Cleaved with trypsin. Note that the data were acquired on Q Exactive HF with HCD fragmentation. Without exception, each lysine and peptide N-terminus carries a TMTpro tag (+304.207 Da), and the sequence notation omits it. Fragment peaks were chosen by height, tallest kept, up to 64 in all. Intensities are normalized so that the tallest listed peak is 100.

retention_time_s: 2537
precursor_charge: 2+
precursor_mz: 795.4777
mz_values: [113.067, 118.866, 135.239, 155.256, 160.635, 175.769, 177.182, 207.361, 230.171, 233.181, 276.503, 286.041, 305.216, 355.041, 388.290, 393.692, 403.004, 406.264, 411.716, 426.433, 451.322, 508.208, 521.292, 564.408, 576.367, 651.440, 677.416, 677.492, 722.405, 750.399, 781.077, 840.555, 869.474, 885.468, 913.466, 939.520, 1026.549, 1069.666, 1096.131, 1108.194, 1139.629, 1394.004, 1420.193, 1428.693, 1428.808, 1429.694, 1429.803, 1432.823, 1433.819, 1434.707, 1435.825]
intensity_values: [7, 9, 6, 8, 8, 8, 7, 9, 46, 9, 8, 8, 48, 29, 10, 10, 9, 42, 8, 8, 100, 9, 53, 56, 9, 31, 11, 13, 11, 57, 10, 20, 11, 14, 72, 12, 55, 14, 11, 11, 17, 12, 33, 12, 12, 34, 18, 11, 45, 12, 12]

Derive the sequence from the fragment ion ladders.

At charge 2+, a precursor m/z of 795.4777 gives a neutral mass of 1588.941 Da.

y ions: C-terminus first, starting mass water plus a proton (19.018):
y1 451.322: +432.304 = K(+304.21)
y2 564.408: +113.086 = L/I
y3 677.492: +113.084 = L/I
y4 840.555: +163.063 = Y
y6 1069.666: +229.111 = a gap consistent with Q + T
MH+ - last y ion: 520.28 = a gap consistent with C + L/I, or D + T, or E + S, after taking off the terminal +304.21

b series, read from the N-terminus, beginning at a proton (1.007):
b1 406.264: +405.257 = T with the terminal +304.21
b2 521.292: +115.028 = D
b4 750.399: +229.107 = a gap consistent with Q + T
b5 913.466: +163.067 = Y
b6 1026.549: +113.083 = L/I
b7 1139.629: +113.080 = L/I
Spacing between the final b ion and MH+ minus water: 432.31 = K(+304.21)

These steps get as far as TD[229.107 Da]YLLK, leaving the gaps open. Leu and Ile weigh the same, so both are written L.

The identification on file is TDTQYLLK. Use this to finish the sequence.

229.107 = TQ (calculated 229.106)
Peptide mass: 1588.932 Da (calculated).

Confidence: very strong
Ion assignments: tag ion at 305.216, b(1) at 406.264, y(1) at 451.322, internal-DTQY at 508.208, b(2) at 521.292, y(2) at 564.408, y(3) at 677.492, a(4) at 722.405, b(4) at 750.399, y(4) at 840.555, a(5) at 885.468, b(5) at 913.466, b(6) at 1026.549, y(6) at 1069.666, b(7) at 1139.629